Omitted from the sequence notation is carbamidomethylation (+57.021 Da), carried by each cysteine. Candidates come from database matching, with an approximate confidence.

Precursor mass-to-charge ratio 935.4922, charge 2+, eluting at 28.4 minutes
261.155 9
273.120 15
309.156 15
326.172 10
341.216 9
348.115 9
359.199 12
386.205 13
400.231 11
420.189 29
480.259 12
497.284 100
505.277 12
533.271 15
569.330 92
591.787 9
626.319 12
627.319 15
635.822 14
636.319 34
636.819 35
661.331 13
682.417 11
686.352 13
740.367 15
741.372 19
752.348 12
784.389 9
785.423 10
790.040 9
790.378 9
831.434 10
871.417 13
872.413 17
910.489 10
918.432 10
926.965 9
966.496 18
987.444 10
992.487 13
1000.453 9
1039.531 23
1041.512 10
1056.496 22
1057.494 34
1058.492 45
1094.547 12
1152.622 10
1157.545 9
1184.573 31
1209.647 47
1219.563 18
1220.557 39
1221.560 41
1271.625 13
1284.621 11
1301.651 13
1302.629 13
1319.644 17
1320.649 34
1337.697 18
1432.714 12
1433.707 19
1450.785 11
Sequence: FSGQLQGLENNLPIDPK
Estimated confidence: almost certain
Other possibilities: none in contention
Modifications: none | Elemental formula: C83H132N22O27 | Source protein: DNA mismatch repair protein MutT (BHS09_30265, A0AAE6G5G1) | Position in protein: 276-292 | Species: Myxococcus xanthus | Order not shown by the fragments: F1-Q4, P13-I14, D15-K17
Marked peaks:
y5: 569.330
y11: 1209.647
b10-NH3: 1057.494
b4: 420.189
y9: 1039.531
b10-H2O: 1056.496
y12: 1337.697
internal SGQ: 273.120
b5: 533.271
b12: 1301.651
b6: 661.331
internal SGQL: 386.205
y3: 359.199
a5: 505.277
y13: 1450.785
b12-NH3: 1284.621
y6: 682.417
internal PID: 326.172
y8: 910.489
b8: 831.434
y10: 1152.622
precursor-NH3^2: 926.965
Probably co-isolated: VIQTDNLEASQAVLVYGQMNEPPGAR, 3+, precursor 934.14. Ions: b3 341.216, y4 400.231, y5 497.284, y7 740.367

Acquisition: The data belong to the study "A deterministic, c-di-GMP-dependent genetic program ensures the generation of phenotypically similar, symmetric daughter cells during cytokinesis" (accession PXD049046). Organism(s): Myxococcus xanthus. Recorded for this sample: material: cells; treatment: biotin 100 µM and cephalexin 35 µg/ml; time: 4 h; medium: 1% CTT liquid medium; extract: streptavidin enrichment of biotinylated proteins, on-bead tryptic digest. Proteins were digested with trypsin. Which instrument and fragmentation? Orbitrap Exploris 480 and HCD.